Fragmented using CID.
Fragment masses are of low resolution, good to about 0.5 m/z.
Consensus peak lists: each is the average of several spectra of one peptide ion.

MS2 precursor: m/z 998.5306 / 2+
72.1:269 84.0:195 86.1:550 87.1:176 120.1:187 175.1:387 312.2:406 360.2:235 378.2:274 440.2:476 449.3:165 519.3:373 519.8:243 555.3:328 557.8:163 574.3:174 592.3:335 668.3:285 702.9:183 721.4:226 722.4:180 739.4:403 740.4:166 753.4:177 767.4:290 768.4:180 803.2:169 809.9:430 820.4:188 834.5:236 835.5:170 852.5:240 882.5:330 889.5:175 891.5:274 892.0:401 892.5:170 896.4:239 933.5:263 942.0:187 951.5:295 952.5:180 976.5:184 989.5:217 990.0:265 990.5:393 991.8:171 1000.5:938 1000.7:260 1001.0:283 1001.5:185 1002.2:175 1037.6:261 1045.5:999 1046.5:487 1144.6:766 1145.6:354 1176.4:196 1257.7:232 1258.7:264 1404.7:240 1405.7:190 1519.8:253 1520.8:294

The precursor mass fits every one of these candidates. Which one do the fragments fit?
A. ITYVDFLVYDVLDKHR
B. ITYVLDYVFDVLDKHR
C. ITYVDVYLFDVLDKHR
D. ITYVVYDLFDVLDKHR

Answer: A (ITYVDFLVYDVLDKHR). Totals of matched b and y ions: 21 for A, 12 for B, 15 for C and 14 for D.

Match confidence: 99%
Marked peaks: 72.1 = imm V | 120.1 = imm F | 175.1 = y1 | 312.2 = y2 | 360.2 = b3-H2O | 378.2 = b3 | 440.2 = y3 | 449.3 = a4 | 555.3 = y4 | 574.3 = b5-H2O | 592.3 = b5 | 668.3 = y5 | 702.9 = y11²⁺ | 721.4 = b6-H2O | 739.4 = b6 | 740.4 = b6 M+1 | 767.4 = y6 | 768.4 = y6 M+1 | 809.9 = y13²⁺ | 834.5 = b7-H2O | 852.5 = b7 | 882.5 = y7 | 891.5 = y14²⁺ | 933.5 = b8-H2O | 942.0 = y15²⁺ | 951.5 = b8 | 952.5 = b8 M+1 | 989.5 = parent-H2O²⁺ | 1045.5 = y8 | 1046.5 = y8 M+1 | 1144.6 = y9 | 1145.6 = y9 M+1 | 1257.7 = y10 | 1404.7 = y11 | 1405.7 = y11 M+1 | 1519.8 = y12 | 1520.8 = y12 M+1